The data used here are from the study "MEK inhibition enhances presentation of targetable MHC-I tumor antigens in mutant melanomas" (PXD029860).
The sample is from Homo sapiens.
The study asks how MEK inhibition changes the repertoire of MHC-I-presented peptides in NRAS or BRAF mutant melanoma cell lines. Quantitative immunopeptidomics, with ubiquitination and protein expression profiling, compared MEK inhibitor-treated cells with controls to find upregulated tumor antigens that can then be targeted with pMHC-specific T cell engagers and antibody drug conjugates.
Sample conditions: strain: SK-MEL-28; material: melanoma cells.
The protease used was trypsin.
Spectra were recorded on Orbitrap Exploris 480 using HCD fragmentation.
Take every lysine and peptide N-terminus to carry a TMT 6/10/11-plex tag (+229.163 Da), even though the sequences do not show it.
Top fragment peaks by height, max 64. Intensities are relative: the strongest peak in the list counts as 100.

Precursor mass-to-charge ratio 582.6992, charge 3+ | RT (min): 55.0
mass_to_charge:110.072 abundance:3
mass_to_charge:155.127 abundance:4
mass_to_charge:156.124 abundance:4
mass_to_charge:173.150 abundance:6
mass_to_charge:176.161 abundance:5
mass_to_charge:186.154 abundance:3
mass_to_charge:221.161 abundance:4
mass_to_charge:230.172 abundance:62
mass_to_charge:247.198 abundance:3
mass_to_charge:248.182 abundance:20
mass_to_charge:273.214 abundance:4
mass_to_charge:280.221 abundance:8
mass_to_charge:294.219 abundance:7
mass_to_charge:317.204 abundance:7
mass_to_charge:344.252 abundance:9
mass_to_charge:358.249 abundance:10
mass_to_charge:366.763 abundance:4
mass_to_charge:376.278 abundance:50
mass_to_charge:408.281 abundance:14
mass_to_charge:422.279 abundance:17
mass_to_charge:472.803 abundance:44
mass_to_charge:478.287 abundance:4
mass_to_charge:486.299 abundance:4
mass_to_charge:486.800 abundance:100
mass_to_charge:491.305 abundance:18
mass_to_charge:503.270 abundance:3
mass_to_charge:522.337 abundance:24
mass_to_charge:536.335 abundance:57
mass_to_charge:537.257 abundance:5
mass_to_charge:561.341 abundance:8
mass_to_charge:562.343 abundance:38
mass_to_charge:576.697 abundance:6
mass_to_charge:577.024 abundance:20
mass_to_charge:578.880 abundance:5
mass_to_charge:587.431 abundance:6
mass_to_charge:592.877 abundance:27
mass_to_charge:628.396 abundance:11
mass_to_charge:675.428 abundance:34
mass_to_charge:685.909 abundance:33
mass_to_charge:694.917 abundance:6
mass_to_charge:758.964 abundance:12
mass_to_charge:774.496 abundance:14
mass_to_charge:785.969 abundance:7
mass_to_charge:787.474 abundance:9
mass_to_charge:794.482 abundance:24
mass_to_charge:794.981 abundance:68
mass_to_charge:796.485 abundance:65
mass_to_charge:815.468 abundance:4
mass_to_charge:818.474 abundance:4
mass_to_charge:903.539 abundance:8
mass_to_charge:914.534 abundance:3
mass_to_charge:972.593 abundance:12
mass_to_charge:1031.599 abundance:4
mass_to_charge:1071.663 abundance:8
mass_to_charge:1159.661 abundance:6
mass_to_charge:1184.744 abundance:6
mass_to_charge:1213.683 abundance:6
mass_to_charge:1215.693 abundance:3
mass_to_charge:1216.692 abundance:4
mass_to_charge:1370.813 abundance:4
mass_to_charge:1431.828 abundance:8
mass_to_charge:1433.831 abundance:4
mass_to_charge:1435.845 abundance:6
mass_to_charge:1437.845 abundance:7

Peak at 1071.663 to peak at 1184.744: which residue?
Between the peaks lies a gap of 113.081, matching leucine or isoleucine (L/I), for which the residue mass is 113.084.

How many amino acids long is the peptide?
9 residues long.

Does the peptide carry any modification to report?
No modifications to list.

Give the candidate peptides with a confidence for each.
KQQEVIADK - very high, 99%

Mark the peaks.
486.800 (b4++), 230.172 (intact tag), 536.335 (b5++), 376.278 (y1), 562.343 (y3), 675.428 (y4), 685.909 (b8++), 592.877 (b6++), 577.024 (precursor-NH3+++), 491.305 (y2), 422.279 (b3++), 774.496 (y5), 972.593 (b4), 628.396 (b7++), 358.249 (b2++), 1071.663 (b5), 903.539 (y6), 294.219 (b1++), 1184.744 (b6), 1159.661 (y8), 587.431 (b1), 576.697 (precursor-H2O+++), 1370.813 (b8), 478.287 (b4-NH3++), 1031.599 (y7)

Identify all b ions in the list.
b1, b2, b3, b4, b5, b6, b7 and b8.

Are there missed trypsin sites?
The missed-cleavage count is 1, with no cut after K1.

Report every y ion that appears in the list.
y1, y2, y3, y4, y5, y6, y7 and y8.